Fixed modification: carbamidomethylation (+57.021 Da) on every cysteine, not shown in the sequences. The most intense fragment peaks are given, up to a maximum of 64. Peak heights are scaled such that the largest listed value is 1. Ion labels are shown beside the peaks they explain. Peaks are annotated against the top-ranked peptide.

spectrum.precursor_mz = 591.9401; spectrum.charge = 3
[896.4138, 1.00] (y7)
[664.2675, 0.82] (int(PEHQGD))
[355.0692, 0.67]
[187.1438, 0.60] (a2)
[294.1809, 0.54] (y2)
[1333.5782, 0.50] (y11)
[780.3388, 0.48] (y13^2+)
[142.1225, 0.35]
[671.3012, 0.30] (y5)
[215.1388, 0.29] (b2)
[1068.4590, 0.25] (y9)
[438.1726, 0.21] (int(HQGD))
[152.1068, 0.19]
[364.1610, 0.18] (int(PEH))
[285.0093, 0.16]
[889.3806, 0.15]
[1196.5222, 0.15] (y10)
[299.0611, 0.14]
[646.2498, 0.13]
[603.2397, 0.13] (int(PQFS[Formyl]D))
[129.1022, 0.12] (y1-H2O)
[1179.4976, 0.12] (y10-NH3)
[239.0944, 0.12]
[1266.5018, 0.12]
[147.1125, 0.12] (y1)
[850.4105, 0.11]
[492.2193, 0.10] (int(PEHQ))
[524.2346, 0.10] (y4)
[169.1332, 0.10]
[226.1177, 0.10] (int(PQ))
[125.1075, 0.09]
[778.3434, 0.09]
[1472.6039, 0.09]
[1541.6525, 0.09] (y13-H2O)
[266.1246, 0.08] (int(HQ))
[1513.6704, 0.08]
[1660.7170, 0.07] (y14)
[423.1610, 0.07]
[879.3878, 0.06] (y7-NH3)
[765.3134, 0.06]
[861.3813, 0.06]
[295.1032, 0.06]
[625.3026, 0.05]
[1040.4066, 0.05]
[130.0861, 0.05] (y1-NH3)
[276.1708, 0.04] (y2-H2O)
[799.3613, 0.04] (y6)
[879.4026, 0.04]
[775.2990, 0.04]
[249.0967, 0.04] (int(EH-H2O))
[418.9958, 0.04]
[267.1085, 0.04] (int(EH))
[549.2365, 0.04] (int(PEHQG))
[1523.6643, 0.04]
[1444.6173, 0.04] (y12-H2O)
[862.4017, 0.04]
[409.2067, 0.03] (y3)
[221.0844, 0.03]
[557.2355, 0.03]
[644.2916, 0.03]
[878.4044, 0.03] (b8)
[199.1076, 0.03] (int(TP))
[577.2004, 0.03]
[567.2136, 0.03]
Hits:
1. LTPEHQGDPQFS[Formyl]DFK, probability 90%
Elemental formula: C79H112N20O27; Calculated mass: 1772.8006 Da; Precursor error: -1.2 ppm; Explained intensity: 67%; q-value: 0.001; Protein: Type IX secretion system membrane protein PorP/SprF (Fjoh_3951, A5FCV6); Position in protein: 130-144; Protein's organism: Flavobacterium johnsoniae

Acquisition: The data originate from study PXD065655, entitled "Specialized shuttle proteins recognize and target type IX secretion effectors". The sample comes from Flavobacterium johnsoniae. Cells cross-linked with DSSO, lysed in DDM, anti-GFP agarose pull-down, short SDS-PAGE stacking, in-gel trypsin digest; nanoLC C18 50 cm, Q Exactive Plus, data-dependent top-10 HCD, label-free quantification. Sample details: strain: CJ1827 (streptomycin-resistant derivative of ATCC 17061); material: cell lysate; medium: Casitone Yeast Extract (CYE); extract: anti-GFP co-immunoprecipitation after DSSO cross-linking. Peptides were generated by digestion with trypsin. The mass spectrometer used for acquisition was Q Exactive Plus. Note that fragments of known charge are reported as if singly charged.